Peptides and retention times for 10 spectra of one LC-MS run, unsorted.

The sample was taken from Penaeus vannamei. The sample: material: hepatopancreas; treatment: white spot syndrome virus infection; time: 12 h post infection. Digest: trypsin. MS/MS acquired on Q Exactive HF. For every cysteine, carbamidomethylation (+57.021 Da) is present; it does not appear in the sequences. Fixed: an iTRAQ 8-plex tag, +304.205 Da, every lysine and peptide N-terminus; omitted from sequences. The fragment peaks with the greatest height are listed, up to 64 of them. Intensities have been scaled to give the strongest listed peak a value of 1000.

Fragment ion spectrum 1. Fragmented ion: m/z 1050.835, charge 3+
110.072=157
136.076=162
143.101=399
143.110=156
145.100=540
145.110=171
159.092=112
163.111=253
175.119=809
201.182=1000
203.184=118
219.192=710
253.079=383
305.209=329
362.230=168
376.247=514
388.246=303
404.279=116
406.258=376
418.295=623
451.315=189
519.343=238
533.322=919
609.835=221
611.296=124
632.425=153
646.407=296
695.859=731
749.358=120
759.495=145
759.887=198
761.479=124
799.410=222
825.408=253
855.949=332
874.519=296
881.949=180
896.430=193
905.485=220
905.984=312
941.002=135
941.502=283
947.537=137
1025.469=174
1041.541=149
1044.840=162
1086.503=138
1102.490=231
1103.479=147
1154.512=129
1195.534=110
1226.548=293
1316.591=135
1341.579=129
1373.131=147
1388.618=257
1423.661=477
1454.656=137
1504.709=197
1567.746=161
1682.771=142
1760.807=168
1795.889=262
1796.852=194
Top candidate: TILEADRDGDQMISFEEFCTALER, almost certain
Peaks accounted for:
* 175.119 = y1+
* 695.859 = b10++
* 406.258 = b1+
* 1388.618 = y11+
* 825.408 = b12++
* 519.343 = b2+
* 1102.490 = y18++
* 609.835 = b8++
* 759.887 = b11++
* 896.430 = y7+
* 881.949 = b13++
* 1025.469 = y8+
* 1760.807 = y14+
* 1044.840 = prec-H2O+++
* 632.425 = b3+
* 1373.131 = y23++
* 947.537 = b6+
* 1316.591 = y22++
* 1154.512 = y9+
* 761.479 = b4+
* 749.358 = y6+
* 1195.534 = y20++
Elution time: 54.2 minutes

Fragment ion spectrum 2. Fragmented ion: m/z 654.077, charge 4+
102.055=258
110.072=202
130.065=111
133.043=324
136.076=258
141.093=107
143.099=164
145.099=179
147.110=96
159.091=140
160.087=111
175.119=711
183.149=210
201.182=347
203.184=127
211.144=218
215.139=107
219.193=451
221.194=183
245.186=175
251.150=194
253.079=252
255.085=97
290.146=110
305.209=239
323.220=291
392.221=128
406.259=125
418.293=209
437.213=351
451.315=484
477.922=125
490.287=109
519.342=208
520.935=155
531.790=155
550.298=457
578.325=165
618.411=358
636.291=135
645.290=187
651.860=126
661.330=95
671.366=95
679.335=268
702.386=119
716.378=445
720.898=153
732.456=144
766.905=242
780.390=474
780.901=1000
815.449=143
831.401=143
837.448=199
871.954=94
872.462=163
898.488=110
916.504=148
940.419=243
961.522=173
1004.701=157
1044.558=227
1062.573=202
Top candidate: LHVSREEFEELCTELFDR, almost certain
Peaks accounted for:
* 780.901 = b10++
* 175.119 = y1+
* 780.390 = y6+
* 550.298 = y4+
* 716.378 = b9++
* 437.213 = y3+
* 133.043 = imm(C(cam))
* 679.335 = y5+
* 102.055 = imm(E)
* 940.419 = y7+
* 418.293 = b1+
* 110.072 = imm(H)
* 837.448 = b11++
* 578.325 = b7++
* 520.935 = b10+++
* 651.860 = b8++
* 477.922 = b9+++
* 290.146 = y2+
* 661.330 = y5-H2O+
Elution time: 46.2 minutes

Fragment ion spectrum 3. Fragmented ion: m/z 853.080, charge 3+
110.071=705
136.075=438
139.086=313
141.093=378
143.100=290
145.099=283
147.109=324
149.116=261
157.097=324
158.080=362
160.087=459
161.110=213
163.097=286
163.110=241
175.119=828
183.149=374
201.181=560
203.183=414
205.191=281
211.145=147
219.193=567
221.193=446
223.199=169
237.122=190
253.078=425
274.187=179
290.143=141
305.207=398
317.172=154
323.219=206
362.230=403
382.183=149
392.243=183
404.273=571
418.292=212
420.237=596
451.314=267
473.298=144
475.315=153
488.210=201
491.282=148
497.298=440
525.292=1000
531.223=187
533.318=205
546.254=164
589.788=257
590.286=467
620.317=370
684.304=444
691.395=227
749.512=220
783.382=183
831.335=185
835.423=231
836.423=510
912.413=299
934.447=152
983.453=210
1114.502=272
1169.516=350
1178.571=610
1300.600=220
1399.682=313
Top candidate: DAEYEAGEPIPFHIHEQDR, almost certain
Peaks accounted for:
* 175.119 = y1+
* 110.071 = imm(H)
* 1178.571 = y9+
* 420.237 = b1+
* 684.304 = y5+
* 136.075 = imm(Y)
* 620.317 = b3+
* 1169.516 = b8+
* 912.413 = b5+
* 589.788 = y9++
* 983.453 = b6+
* 783.382 = b4+
* 392.243 = a1+
* 934.447 = y7+
* 491.282 = b2+
* 290.143 = y2+
Elution time: 37.1 minutes

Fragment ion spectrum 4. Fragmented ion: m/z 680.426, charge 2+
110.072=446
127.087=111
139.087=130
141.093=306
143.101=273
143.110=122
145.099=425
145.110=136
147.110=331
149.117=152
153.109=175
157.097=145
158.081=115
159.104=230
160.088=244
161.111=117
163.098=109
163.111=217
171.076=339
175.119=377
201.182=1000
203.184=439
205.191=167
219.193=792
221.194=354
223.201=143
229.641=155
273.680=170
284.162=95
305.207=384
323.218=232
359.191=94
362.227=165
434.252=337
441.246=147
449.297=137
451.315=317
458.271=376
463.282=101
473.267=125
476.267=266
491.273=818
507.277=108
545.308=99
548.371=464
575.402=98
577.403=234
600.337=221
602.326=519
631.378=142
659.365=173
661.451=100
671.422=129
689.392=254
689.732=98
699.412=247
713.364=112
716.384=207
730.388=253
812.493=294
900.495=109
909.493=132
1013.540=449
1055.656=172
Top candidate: GTHVLPK, highly likely
Peaks accounted for:
* 548.371 = y2+
* 110.072 = imm(H)
* 451.315 = y1+
* 812.493 = b5+
* 699.412 = b4+
* 600.337 = b3+
* 362.227 = b1+
* 449.297 = y5++
* 671.422 = prec-H2O++
* 463.282 = b2+
* 661.451 = y3+
Elution time: 22.6 minutes

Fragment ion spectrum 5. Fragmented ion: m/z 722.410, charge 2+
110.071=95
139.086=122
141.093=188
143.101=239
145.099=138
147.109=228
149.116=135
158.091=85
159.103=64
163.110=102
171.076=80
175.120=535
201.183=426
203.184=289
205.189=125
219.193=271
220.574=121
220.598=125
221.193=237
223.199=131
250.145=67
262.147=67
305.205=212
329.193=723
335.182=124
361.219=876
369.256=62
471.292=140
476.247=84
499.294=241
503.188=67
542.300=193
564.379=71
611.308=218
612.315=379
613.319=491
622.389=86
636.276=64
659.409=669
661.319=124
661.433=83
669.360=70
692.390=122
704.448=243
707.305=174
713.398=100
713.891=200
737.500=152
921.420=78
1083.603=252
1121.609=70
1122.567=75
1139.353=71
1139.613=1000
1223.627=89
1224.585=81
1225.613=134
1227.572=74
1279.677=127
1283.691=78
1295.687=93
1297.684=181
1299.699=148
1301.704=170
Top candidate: KACDVSR, almost certain
Peaks accounted for:
* 361.219 = y3+
* 175.120 = y1+
* 1083.603 = b4+
* 713.891 = prec-NH3++
* 542.300 = b4++
* 707.305 = y6+
* 737.500 = b1+
* 713.398 = prec-H2O++
* 158.091 = y1-NH3+
* 476.247 = y4+
* 262.147 = y2+
* 636.276 = y5+
Elution time: 16.0 minutes

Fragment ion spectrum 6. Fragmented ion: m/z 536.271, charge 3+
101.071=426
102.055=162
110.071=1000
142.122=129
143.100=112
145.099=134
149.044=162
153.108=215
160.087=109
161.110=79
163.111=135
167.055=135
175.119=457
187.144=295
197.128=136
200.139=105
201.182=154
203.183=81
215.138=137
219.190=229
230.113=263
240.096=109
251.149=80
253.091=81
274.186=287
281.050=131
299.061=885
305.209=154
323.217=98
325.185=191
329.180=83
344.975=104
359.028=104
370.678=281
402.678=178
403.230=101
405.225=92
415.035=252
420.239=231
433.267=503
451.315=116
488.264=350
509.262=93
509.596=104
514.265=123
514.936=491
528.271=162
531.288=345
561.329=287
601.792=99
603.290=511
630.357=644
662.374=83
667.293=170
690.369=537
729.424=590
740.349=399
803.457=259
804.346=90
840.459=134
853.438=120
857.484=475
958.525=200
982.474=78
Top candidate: QQELHDM[+15.9949]MVR, highly likely
Peaks accounted for:
* 110.071 = imm(H)
* 690.369 = b3+
* 603.290 = y5-CH4SO+
* 433.267 = b1+
* 514.936 = prec-CH4SO+++
* 175.119 = y1+
* 101.071 = imm(Q)
* 740.349 = y6-CH4SO+
* 488.264 = y4-CH4SO+
* 274.186 = y2+
* 561.329 = b2+
* 370.678 = y6-CH4SO++
* 803.457 = b4+
* 402.678 = y6++
* 667.293 = y5+
* 102.055 = imm(E)
* 528.271 = b6++
* 853.438 = y7-CH4SO+
* 601.792 = b7++
* 405.225 = y3+
* 804.346 = y6+
* 662.374 = a3+
* 982.474 = y8-CH4SO+
Elution time: 24.6 minutes

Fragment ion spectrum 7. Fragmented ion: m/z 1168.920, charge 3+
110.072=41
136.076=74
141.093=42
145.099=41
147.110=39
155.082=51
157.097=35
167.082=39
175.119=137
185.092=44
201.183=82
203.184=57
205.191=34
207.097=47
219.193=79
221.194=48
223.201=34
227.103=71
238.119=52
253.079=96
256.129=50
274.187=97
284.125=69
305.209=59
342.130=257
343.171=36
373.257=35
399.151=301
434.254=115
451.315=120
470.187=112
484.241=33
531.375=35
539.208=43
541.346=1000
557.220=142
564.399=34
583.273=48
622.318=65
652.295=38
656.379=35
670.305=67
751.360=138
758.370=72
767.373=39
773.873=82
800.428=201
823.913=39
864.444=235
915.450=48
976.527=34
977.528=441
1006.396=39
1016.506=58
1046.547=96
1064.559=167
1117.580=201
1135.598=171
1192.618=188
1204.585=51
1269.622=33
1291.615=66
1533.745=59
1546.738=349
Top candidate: EGMELLSAGPEDIAGALPSASSTTDGSDPAVVR, almost certain
Peaks accounted for:
* 541.346 = y5+
* 977.528 = b6+
* 1546.738 = y16+
* 399.151 = internal GPED
* 342.130 = internal PED
* 864.444 = b5+
* 1117.580 = b8-H2O+
* 800.428 = y8+
* 1192.618 = b9+
* 1135.598 = b8+
* 1064.559 = b7+
* 751.360 = b4+
* 175.119 = y1+
* 434.254 = b1+
* 274.187 = y2+
* 1046.547 = b7-H2O+
* 773.873 = y16++
* 227.103 = internal PE
* 284.125 = internal GPE
* 1291.615 = y13+
* 622.318 = b3+
* 1533.745 = b12+
* 1016.506 = y10+
* 238.119 = internal PSA-H2O
* 1204.585 = y12+
* 155.082 = internal GP
* 256.129 = internal PSA
* 915.450 = y9+
* 583.273 = internal PEDIAG
* 185.092 = internal PS
* 167.082 = internal PS-H2O
* 373.257 = y3+
* 157.097 = internal PS-CO
* 656.379 = y6+
Elution time: 53.5 minutes

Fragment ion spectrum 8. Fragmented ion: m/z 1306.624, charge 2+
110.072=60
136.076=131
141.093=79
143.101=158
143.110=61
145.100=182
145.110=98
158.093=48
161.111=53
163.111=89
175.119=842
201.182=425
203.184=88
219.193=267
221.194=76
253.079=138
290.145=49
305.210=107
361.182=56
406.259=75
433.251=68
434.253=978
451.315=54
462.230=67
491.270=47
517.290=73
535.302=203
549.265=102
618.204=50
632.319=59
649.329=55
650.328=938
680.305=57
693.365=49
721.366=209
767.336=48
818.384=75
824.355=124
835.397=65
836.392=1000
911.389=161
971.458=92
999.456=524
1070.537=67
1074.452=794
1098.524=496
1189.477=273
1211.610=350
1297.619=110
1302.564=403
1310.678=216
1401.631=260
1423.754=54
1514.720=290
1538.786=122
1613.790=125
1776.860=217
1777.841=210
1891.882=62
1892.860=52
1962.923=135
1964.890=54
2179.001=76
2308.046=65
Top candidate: ETDADYVLVLDYSGSMSTADR, almost certain
Peaks accounted for:
* 836.392 = b5+
* 434.253 = b1+
* 650.328 = b3+
* 175.119 = y1+
* 1074.452 = y10+
* 999.456 = b6+
* 1098.524 = b7+
* 1302.564 = y12+
* 1211.610 = b8+
* 1514.720 = y14+
* 1189.477 = y11+
* 1401.631 = y13+
* 1776.860 = y16+
* 1310.678 = b9+
* 721.366 = b4+
* 535.302 = b2+
* 911.389 = y9+
* 1962.923 = y18+
* 136.076 = imm(Y)
* 1613.790 = y15+
* 824.355 = y8+
* 1538.786 = b11+
* 1297.619 = prec-H2O++
* 549.265 = y5+
* 971.458 = a6+
* 2179.001 = y20+
* 818.384 = b5-H2O+
* 406.259 = a1+
* 517.290 = b2-H2O+
* 1070.537 = a7+
* 462.230 = y4+
* 1891.882 = y17+
* 632.319 = b3-H2O+
* 680.305 = y6+
* 361.182 = y3+
* 1423.754 = b10+
* 290.145 = y2+
* 767.336 = y7+
* 158.093 = y1-NH3+
Elution time: 52.5 minutes

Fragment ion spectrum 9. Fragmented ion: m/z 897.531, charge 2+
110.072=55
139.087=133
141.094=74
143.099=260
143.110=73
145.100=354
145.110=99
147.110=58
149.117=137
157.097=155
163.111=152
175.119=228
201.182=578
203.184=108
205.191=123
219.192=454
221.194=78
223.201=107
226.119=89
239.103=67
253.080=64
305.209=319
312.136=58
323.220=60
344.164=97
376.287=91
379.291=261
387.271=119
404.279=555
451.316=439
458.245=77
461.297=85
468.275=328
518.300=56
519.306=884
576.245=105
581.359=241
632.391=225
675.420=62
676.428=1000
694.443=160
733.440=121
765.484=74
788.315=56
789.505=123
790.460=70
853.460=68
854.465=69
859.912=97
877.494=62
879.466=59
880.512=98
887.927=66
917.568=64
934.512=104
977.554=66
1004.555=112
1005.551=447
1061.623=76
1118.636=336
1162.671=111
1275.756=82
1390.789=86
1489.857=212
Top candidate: VDITGSGALPQK, almost certain
Peaks accounted for:
* 676.428 = y3+
* 519.306 = b2+
* 404.279 = b1+
* 1005.551 = b8+
* 451.316 = y1+
* 1118.636 = b9+
* 305.209 = tag ion
* 632.391 = b3+
* 789.505 = y4+
* 733.440 = b4+
* 1162.671 = y9+
* 934.512 = b7+
* 376.287 = a1+
* 226.119 = internal PQ
* 1390.789 = y11+
* 1275.756 = y10+
* 1061.623 = y8+
* 790.460 = b5+
* 977.554 = a8+
* 917.568 = y6+
* 877.494 = b6+
Elution time: 35.2 minutes

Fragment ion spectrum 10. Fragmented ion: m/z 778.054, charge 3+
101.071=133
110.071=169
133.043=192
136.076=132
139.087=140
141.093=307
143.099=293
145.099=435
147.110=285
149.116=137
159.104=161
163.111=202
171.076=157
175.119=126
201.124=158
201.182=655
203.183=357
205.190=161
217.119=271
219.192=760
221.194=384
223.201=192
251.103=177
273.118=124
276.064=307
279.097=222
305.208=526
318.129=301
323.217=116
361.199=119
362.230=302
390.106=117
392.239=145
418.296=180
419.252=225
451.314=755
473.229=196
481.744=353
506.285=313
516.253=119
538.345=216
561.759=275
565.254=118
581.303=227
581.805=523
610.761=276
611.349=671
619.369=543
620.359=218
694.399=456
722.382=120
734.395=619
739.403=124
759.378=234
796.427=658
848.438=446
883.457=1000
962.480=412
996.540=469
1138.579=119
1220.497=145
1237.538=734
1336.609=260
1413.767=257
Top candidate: GGSLDNNCDVLSGQCK, almost certain
Peaks accounted for:
* 883.457 = y5+
* 451.314 = y1+
* 1237.538 = b9+
* 611.349 = y2+
* 796.427 = y4+
* 734.395 = b5+
* 619.369 = b4+
* 996.540 = y6+
* 848.438 = b6+
* 962.480 = b7+
* 506.285 = b3+
* 362.230 = b1+
* 1336.609 = b10+
* 419.252 = b2+
* 133.043 = imm(C(cam))
* 101.071 = imm(Q)
* 273.118 = internal SGQ
* 739.403 = y3+
* 722.382 = y3-NH3+
* 390.106 = internal NCD
Elution time: 30.5 minutes